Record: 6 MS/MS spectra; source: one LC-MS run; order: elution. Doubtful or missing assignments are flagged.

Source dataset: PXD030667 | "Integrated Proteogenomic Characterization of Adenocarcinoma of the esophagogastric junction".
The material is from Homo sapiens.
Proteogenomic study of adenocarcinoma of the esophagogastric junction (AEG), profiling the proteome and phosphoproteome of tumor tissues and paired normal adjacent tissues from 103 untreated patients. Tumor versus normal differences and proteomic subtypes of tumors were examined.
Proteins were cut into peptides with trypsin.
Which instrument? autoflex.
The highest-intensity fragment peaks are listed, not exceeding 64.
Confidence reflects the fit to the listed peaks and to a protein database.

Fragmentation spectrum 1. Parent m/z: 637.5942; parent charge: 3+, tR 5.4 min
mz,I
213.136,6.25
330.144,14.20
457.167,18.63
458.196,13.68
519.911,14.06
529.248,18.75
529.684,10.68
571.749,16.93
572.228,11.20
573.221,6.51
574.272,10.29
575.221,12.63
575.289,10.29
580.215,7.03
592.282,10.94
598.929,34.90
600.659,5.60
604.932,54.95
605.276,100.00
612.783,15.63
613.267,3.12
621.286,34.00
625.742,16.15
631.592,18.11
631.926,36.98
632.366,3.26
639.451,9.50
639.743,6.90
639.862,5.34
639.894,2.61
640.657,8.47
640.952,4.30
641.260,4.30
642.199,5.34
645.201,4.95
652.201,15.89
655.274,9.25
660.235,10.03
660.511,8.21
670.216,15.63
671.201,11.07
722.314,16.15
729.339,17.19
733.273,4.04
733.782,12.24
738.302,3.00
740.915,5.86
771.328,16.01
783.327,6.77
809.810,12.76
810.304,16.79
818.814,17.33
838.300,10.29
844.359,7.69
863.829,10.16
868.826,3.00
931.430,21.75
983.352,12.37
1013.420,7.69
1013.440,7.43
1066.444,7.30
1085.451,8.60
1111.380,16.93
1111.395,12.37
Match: KGS[Phospho]DSDPSQEAHSQTEK [highly likely, 85%]
Precursor neutral mass: 1909.761 Da
Fragment matches: 529.248 [y9 2+]; 572.228 [b6-H3PO4]; 574.272 [y5-H2O]; 592.282 [y5]; 604.932 [p-H3PO4 3+]; 612.783 [y11-NH3 2+]; 621.286 [y11 2+]; 631.592 [p-H2O 3+]; 631.926 [p-NH3 3+]; 652.201 [b6-H2O]; 660.235 [b12 2+]; 670.216 [b6]; 722.314 [y13 2+]; 729.339 [y6]; 771.328 [y14-NH3 2+]; 809.810 [b15-NH3 2+]; 1013.420 [b10-H3PO4]; 1111.395 [b10]

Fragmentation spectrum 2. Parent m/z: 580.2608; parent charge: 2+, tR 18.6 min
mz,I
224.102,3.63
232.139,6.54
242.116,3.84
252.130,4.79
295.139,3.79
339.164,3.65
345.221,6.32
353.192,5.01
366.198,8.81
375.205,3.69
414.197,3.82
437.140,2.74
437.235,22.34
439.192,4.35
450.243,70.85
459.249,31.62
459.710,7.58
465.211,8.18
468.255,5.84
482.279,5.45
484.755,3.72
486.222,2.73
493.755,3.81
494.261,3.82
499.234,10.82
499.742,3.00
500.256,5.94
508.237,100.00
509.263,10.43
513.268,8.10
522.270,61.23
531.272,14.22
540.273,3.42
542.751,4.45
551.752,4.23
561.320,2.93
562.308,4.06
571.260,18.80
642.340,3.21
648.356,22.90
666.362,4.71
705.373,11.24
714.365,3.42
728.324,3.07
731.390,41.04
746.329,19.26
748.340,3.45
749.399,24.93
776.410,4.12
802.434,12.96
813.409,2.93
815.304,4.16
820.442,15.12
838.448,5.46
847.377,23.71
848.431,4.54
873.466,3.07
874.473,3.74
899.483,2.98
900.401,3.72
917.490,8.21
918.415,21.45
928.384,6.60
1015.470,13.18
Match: GSPATS[Phospho]PHLGR [almost certain, 99%]
Protein's organism: Homo sapiens; Precursor neutral mass: 1158.507 Da
Fragment matches: 224.102 [b3-H2O]; 232.139 [y2]; 242.116 [b3]; 295.139 [b4-H2O]; 345.221 [y3]; 375.205 [y7-H3PO4 2+]; 414.197 [b5]; 437.140 [PATS[Phospho] internal]; 459.249 [y9-H3PO4 2+]; 459.710 [y8 2+]; 482.279 [y4]; 499.234 [y9-H2O 2+]; 508.237 [y9 2+]; 531.272 [p-H3PO4 2+]; 542.751 [y10-H2O 2+]; 551.752 [y10 2+]; 562.308 [y5-NH3]; 571.260 [p-H2O 2+]; 648.356 [y6-H3PO4]; 728.324 [y6-H2O]; 746.329 [y6]; 749.399 [y7-H3PO4]; 815.304 [b8]; 820.442 [y8-H3PO4]; 847.377 [y7]; 900.401 [y8-H2O]; 917.490 [y9-H3PO4]; 918.415 [y8]; 928.384 [b9]; 1015.470 [y9]

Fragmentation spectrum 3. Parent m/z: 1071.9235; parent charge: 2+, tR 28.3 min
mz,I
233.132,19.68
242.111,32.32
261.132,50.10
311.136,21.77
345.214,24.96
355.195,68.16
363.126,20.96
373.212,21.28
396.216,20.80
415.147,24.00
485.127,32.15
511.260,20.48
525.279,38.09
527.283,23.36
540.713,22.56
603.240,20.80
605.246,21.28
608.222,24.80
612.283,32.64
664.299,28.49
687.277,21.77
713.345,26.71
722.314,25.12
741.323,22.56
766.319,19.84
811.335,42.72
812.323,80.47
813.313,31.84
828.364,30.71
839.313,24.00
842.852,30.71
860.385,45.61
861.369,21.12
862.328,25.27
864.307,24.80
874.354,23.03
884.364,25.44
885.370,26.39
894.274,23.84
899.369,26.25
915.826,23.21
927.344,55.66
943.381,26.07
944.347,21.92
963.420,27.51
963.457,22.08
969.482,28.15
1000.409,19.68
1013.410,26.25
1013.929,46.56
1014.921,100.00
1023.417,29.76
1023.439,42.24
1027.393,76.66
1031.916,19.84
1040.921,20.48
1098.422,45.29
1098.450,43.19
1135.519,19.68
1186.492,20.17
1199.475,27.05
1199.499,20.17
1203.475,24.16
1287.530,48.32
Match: SATLS[Phospho]STESTASEM[Oxidation]QEEMK [less likely, 25%]; else SATLSST[Phospho]ESTASEM[Oxidation]QEEMK [less likely, 20%]; else SATLSS[Phospho]TESTASEM[Oxidation]QEEMK [less likely, 15%]; else SATLSSTES[Phospho]TASEM[Oxidation]QEEMK [less likely, 10%]
Localization is not certain.
Precursor neutral mass: 2141.832 Da
Fragment matches for the first candidate: 242.111 [b3-H2O]; 345.214 [a4]; 355.195 [b4-H2O]; 373.212 [b4]; 485.127 [S[Phospho]STE internal]; 540.713 [y9-H2O 2+]; 664.299 [y5]; 811.335 [y6]; 839.313 [b8-H2O]; 944.347 [b9]; 1027.393 [y8]; 1098.422 [b11-H2O]; 1098.450 [y9]; 1199.499 [y10]; 1203.475 [b12]

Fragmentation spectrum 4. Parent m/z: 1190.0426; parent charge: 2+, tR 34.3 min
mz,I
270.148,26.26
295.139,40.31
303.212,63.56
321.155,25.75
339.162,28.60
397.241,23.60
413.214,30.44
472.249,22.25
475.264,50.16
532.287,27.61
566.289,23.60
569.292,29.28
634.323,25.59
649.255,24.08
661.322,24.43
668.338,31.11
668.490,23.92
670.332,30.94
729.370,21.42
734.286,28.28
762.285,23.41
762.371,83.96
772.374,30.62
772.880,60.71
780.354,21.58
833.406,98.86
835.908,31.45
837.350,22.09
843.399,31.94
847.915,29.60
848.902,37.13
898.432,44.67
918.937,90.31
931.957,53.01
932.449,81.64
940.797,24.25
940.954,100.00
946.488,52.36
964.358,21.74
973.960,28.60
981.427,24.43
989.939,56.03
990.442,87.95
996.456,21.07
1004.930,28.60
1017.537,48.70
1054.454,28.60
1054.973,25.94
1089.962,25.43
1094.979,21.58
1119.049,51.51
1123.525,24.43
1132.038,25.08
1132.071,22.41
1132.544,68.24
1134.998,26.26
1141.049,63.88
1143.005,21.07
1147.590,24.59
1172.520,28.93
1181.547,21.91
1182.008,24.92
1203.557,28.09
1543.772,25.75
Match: SLAEPATS[Phospho]PGGNAEALATEGGDKR [highly likely, 90%]; else SLAEPAT[Phospho]SPGGNAEALATEGGDKR [less likely, 5%]
Localization is not certain.
Protein's organism: Homo sapiens; Precursor neutral mass: 2378.071 Da
Fragment matches for the first candidate: 303.212 [y2]; 475.264 [y4]; 532.287 [y5]; 569.292 [b6]; 661.322 [y6]; 670.332 [b7]; 762.371 [y7]; 833.406 [y8]; 837.350 [b8]; 940.954 [y20-H3PO4 2+]; 946.488 [y9]; 981.427 [y20-NH3 2+]; 989.939 [y20 2+]; 990.442 [y20 2+ iso1]; 1017.537 [y10]; 1054.454 [y21 2+]; 1089.962 [y22 2+]; 1141.049 [p-H3PO4 2+]; 1181.547 [p-NH3 2+]

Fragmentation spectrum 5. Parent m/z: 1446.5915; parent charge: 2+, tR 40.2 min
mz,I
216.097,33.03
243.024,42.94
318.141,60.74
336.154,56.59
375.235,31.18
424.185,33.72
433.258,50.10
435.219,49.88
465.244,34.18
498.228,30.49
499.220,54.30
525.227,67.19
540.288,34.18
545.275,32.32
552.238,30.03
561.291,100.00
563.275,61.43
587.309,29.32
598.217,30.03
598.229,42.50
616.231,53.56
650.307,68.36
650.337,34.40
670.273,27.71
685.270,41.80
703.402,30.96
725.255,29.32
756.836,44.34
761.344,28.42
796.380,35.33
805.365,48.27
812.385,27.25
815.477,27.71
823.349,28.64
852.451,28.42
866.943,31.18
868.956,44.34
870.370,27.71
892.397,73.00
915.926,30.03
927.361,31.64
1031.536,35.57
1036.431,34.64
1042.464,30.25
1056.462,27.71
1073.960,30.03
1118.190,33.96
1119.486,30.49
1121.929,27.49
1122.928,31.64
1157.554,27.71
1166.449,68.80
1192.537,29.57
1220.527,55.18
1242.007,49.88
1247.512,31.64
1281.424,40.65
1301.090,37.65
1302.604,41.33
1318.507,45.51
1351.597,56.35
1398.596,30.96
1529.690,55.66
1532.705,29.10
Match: STFVQSPADAC[Carbamidomethyl]TPPDTSS[Phospho]ASEDEGSLR [about even, 60%]; else STFVQSPADAC[Carbamidomethyl]TPPDTS[Phospho]SASEDEGSLR [less likely, 25%]
Localization is not certain.
Protein's organism: Homo sapiens; Precursor neutral mass: 2891.168 Da
Fragment matches for the first candidate: 318.141 [b3-H2O]; 336.154 [b3]; 375.235 [y3]; 435.219 [b4]; 545.275 [b5-H2O]; 561.291 [y5]; 563.275 [b5]; 616.231 [PADAC[Carbamidomethyl]T internal]; 650.307 [b6]; 805.365 [y7]; 892.397 [y8]; 1119.486 [y11-H3PO4]; 1121.929 [y21 2+]; 1220.527 [y12-H3PO4]; 1247.512 [b12-H2O]; 1318.507 [y12]; 1529.690 [y15-H3PO4]

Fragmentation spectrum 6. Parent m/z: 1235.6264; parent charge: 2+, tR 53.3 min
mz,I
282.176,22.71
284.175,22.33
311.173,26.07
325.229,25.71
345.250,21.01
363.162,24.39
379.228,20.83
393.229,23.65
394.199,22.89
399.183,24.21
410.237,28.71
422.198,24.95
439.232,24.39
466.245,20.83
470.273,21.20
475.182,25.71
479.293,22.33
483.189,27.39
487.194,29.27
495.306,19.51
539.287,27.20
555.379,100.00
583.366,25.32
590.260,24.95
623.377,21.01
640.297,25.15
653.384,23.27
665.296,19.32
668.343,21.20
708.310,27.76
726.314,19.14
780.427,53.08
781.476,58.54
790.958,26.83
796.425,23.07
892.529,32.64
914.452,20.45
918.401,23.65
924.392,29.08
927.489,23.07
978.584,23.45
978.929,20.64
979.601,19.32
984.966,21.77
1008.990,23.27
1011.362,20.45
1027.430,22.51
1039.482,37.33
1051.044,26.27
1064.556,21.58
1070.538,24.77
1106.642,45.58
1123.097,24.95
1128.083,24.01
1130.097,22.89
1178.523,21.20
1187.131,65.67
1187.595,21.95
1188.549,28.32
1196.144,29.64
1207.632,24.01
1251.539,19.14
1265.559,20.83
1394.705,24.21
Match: GGPVQVLEDEELKS[Phospho]QPEPLVVK [highly likely, 90%]
Protein's organism: Homo sapiens; Precursor neutral mass: 2469.238 Da
Fragment matches: 311.173 [b4]; 345.250 [y3]; 422.198 [b5-NH3]; 439.232 [b5]; 555.379 [y5]; 780.427 [b8]; 781.476 [y7]; 892.529 [y8-NH3]; 1106.642 [y10-H3PO4]; 1130.097 [y19 2+]; 1187.595 [y10-NH3]; 1394.705 [b13]